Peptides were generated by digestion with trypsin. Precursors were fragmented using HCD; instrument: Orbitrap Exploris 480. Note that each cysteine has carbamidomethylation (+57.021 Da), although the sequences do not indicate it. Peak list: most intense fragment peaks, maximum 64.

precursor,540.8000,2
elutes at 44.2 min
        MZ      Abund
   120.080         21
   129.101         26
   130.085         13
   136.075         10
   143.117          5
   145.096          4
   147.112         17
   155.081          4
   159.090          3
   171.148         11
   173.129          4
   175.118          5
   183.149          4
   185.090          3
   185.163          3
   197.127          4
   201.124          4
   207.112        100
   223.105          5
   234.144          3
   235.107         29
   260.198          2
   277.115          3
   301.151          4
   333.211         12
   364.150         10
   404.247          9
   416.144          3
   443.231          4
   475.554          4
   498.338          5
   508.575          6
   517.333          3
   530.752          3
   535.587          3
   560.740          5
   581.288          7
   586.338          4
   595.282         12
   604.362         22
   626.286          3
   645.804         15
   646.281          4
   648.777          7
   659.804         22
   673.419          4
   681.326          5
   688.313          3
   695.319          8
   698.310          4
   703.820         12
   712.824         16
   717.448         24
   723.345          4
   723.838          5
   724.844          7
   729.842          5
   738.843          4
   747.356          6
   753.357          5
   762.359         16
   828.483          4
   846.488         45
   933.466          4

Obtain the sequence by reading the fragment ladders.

Given a precursor m/z of 540.8000 and a charge of 2+, the neutral mass equals 1079.585 Da.

y ions, from the C-terminus, starting at water plus a proton (19.018):
y1 147.112: +128.094 = K
y ion 333.211: +186.099 = perhaps W, or S + V (order unknown)
y ion 404.247: +71.036 = A
y ion 517.333: +113.086 = L/I
y ion 604.362: +87.029 = S
y ion 717.448: +113.086 = L/I
y ion 846.488: +129.040 = E
From the end of the y ladder to the whole peptide (MH+): 234.10 = perhaps A + Y, or F + S, or H + P (order unknown)

b series, read from the N-terminus, starting from a proton (1.007):
b2 235.107: +234.100 = perhaps A + Y, or F + S, or H + P (order unknown)
b3 364.150: +129.043 = E

Putting the steps together: [gap 234.100]ELSLA[gap 186.099]K. This is not a full sequence. L stands for leucine or isoleucine, which have the same mass.

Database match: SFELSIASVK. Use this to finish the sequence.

Gap 234.100 -> SF (234.100)
Gap 186.099 -> SV (186.100)
The peptide's calculated mass is 1079.586 Da.

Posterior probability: 0.99
Peaks accounted for: a2 at 207.112, y8 at 846.488, b2 at 235.107, y1-H2O at 129.101, y7 at 717.448, y6 at 604.362, Imm-F at 120.080, y1 at 147.112, y1-NH3 at 130.085, y3 at 333.211, b3 at 364.150, y4 at 404.247, internal LS at 201.124, internal LS-CO at 173.129, y8-H2O at 828.483, internal FE at 277.115, y5 at 517.333